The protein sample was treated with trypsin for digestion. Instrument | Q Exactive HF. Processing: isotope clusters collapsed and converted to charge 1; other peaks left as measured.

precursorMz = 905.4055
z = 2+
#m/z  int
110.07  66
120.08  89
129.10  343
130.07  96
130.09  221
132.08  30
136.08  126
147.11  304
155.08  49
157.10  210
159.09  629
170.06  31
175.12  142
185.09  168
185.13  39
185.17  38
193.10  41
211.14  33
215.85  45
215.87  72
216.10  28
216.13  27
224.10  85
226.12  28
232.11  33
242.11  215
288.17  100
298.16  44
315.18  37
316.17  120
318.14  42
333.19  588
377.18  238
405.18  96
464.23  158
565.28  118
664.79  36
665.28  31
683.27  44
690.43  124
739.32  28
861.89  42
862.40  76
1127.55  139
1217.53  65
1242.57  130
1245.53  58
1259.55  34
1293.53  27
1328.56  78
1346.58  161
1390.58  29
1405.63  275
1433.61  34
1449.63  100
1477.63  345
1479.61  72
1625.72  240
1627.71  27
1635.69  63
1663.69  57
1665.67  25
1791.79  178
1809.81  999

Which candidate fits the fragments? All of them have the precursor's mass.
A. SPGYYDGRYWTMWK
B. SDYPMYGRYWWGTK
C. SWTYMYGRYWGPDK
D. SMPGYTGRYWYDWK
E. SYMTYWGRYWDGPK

Chosen: A (SPGYYDGRYWTMWK).

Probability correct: 0.99
Peak annotations:
147.11 → y1+ +K
333.19 → y2+ +W
464.23 → y3+ +M
565.28 → y4+ +T
1127.55 → y8+
1242.57 → y9+ +D
1405.63 → y10+ +Y
1625.72 → y12+ +GY
861.89 → y13++ +P
185.09 → b2+ +SP
242.11 → b3+ +G
405.18 → b4+ +Y
683.27 → b6+ +YD
1245.53 → b10+
1346.58 → b11+ +T
1477.63 → b12+ +M
739.32 → b12++
1663.69 → b13+ +W
129.10 → y1-H2O+
130.09 → y1-NH3+
315.18 → y2-H2O+
316.17 → y2-NH3+
224.10 → b3-H2O+
1328.56 → b11-H2O+
664.79 → b11-H2O++
665.28 → b11-NH3++
157.10 → a2+
377.18 → a4+
1449.63 → a12+
1635.69 → a13+
1809.81 → precursor+
155.08 → PG internal
136.08 → Imm-Y
159.09 → Imm-W
862.40 → y13++ isotope